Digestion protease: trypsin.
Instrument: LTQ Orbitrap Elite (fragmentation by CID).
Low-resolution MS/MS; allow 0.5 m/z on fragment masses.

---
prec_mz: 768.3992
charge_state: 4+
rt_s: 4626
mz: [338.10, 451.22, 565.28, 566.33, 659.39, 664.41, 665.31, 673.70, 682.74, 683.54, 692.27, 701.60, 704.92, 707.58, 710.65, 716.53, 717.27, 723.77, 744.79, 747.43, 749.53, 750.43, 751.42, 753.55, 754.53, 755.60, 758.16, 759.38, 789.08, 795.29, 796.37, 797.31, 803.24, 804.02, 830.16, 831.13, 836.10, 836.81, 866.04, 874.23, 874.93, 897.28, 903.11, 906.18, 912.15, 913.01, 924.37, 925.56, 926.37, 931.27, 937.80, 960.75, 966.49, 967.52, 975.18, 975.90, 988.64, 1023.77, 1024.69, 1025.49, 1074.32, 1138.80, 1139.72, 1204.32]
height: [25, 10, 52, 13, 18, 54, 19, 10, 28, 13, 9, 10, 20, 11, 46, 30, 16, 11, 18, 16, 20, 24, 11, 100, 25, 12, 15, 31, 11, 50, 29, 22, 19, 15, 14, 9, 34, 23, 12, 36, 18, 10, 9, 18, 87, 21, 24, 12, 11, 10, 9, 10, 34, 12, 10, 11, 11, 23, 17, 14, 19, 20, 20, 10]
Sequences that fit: {"KIYADKLEQEKVATLEDATEMVNLYR": 0.99}
PTMs: none
Molecular formula: C135H220N34O45S
Calculated monoisotopic mass: 3069.5693 Da
Error: -0.5 ppm
Share of listed intensity explained: 43%
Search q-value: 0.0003
Precursor neutral mass: 3069.568 Da
Peaks accounted for:
338.10: y(2)
451.22: y(3)
565.28: y(4)
566.33: y(4) 13C
664.41: y(5)
665.31: y(5) 13C
759.38: b(13)²⁺ or b(20)³⁺
795.29: y(6)
796.37: y(6) 13C
836.10: b(22)³⁺
866.04: b(15)²⁺ or y(22)³⁺
874.23: b(23)³⁺
912.15: b(24)³⁺
924.37: y(7)
925.56: y(7) 13C
966.49: b(25)³⁺
1023.77: b(18)²⁺
1074.32: b(19)²⁺
1138.80: b(20)²⁺
1204.32: b(21)²⁺